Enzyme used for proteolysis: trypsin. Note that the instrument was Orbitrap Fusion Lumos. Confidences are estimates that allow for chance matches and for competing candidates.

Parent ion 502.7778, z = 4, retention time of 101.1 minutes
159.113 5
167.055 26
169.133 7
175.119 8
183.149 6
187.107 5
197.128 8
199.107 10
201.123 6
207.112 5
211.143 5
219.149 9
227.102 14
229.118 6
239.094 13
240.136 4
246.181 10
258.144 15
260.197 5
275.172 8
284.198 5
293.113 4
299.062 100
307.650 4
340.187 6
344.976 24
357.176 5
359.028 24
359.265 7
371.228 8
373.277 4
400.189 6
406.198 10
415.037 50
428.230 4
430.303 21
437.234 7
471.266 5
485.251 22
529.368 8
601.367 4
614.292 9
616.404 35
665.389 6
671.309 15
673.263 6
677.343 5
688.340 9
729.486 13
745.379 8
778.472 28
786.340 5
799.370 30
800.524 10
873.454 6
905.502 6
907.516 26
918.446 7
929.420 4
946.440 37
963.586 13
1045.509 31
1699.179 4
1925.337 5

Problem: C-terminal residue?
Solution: Lysine (K).

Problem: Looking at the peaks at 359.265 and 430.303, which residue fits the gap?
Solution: They sit 71.038 apart, and that matches alanine (A) (residue mass 71.037).

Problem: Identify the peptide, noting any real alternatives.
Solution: DRVNEGQFVYALSVAIVK, confident, 99%

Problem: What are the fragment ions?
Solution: 246.181 y2 | 359.265 y3 | 430.303 y4 | 529.368 y5 | 616.404 y6 | 729.486 y7 | 800.524 y8 | 963.586 y9 | 485.251 b4 | 614.292 b5 | 307.650 b5^2 | 671.309 b6 | 799.370 b7 | 400.189 b7^2 | 946.440 b8 | 1045.509 b9 | 929.420 b8-17 | 688.340 b12-17^2 | 873.454 b16-17^2 | 918.446 a8 | 240.136 internal SVA-18 | 258.144 internal SVA | 284.198 internal VAI | 371.228 internal ALSV

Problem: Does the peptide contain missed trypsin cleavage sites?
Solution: Yes, 1; the enzyme did not cut after R2.